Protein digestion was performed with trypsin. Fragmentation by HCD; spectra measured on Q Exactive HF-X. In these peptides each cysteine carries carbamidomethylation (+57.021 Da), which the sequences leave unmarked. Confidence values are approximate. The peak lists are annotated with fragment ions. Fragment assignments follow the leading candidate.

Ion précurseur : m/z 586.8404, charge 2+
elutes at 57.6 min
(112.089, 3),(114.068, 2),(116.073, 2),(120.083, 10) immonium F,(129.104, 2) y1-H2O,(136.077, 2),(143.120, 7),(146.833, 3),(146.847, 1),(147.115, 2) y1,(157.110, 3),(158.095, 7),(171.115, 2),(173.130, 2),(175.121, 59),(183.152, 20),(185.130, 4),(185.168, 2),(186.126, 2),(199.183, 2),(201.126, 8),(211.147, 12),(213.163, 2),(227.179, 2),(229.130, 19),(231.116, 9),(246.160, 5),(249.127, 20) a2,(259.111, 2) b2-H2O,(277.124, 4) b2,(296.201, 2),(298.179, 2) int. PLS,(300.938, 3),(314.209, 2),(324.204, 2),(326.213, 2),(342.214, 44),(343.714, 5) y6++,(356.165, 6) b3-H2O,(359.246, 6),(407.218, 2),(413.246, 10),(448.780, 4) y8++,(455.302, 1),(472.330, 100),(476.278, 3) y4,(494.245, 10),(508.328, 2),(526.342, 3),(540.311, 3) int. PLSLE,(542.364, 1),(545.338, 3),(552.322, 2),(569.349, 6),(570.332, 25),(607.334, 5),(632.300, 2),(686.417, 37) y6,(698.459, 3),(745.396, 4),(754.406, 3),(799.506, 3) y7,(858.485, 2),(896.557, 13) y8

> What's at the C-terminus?
K, that is, lysine.

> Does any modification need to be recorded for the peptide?
No reportable modification.

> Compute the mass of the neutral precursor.
Take the m/z, subtract 1.00728, multiply what remains by 2, and you get 1171.666 Da.

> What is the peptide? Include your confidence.
1. EFPLPLSLEK (0.98)

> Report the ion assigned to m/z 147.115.
m/z 147.115 is identified as y1, representing the last residue (K), charge 1+.